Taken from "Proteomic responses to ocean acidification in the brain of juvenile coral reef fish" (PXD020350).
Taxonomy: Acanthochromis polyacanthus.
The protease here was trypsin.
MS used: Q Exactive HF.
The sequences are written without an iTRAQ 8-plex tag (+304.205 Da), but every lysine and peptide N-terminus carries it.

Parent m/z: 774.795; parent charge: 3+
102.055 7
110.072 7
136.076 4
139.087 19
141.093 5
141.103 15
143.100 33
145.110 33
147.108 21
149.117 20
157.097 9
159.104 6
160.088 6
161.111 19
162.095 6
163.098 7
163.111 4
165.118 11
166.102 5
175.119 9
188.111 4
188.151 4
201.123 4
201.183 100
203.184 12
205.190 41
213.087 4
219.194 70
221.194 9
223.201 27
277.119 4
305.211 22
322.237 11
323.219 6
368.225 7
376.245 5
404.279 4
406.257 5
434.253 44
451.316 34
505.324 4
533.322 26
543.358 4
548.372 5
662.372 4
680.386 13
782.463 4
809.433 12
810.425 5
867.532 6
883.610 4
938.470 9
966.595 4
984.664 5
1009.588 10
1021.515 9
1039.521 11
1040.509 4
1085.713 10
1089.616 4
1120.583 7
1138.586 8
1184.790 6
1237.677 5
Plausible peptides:
* EVFEETVVTTKK [0.99]
Chemical formula: C84[13C]21H176N23[15N]3O31; Share of listed intensity explained: 29%; Protein match: Internexin neuronal intermediate filament protein, alpha b (A0A3Q1F529); Residues: 457-468
Fragment annotation:
434.253	b1
451.316	y1
533.322	b2
305.211	cleaved tag
680.386	b3
809.433	b4
1039.521	b6
1085.713	y4
1021.515	b6-H2O
938.470	b5
1138.586	b7
102.055	imm(E)
1120.583	b7-H2O
1184.790	y5
984.664	y3
406.257	a1
505.324	a2
662.372	b3-H2O
543.358	y4^2
883.610	y2